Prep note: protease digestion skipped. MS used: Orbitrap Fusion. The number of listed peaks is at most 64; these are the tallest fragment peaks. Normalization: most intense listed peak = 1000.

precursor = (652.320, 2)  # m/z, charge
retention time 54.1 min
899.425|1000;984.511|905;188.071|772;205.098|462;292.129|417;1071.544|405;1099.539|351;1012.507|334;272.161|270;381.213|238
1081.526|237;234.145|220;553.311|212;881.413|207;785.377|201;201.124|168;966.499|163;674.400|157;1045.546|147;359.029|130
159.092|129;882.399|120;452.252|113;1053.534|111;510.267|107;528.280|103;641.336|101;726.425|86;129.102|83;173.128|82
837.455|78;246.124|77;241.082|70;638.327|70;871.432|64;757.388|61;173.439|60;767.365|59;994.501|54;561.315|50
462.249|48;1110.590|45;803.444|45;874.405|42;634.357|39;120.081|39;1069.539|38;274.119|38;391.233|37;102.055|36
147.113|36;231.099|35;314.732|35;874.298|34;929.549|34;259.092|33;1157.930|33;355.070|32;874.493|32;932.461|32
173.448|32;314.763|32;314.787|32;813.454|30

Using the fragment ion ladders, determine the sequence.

In neutral form, the 2+ precursor at m/z 652.320 has a mass of 1302.625 Da.

Starting from water plus a proton (19.018), the y series reads from the C-terminus:
y1 205.098: +186.080 = W
y2 292.129: +87.031 = S
y ion 932.461: +640.332 = an unresolved gap
y ion 1045.546: +113.085 = L/I
Last y -> MH+ (whole peptide): 258.09 = maybe E + E

b series, N-terminal end first, starting from the mass of a proton (1.007):
b2 259.092: +258.085 = maybe E + E
b4 528.280: +269.188 = perhaps L/I + R (order unknown)
b6 785.377: +257.097 = perhaps A + W, or E + Q (order unknown)
b7 899.425: +114.048 = N
b8 1012.507: +113.082 = L/I
b9 1099.539: +87.032 = S
Subtract the last b ion from the whole peptide (MH+, less water): 186.08 = W

From b 528.280, y 932.461 and the neutral mass: 156.10 = R

Partial sequence: [258.085]LR[257.097]NLSW. Any L could be I.

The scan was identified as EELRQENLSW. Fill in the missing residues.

EE weighs 258.085, for the gap of 258.085.
QE weighs 257.101, for the gap of 257.097.
Peptide mass: 1302.620 Da (calculated).

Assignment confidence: very high, 99%
Fragment ions: 102.055 = a1, 159.092 = imm(W), 173.128 = internal LS-CO, 201.124 = internal LS, 205.098 = y1, 231.099 = a2, 241.082 = b2-H2O, 259.092 = b2, 274.119 = y2-H2O, 292.129 = y2, 510.267 = b4-H2O, 528.280 = b4, 638.327 = b5-H2O, 757.388 = a6, 767.365 = b6-H2O, 785.377 = b6, 871.432 = a7, 881.413 = b7-H2O, 882.399 = b7-NH3, 899.425 = b7, 932.461 = y7, 984.511 = a8, 994.501 = b8-H2O, 1012.507 = b8, 1045.546 = y8, 1071.544 = a9, 1081.526 = b9-H2O, 1099.539 = b9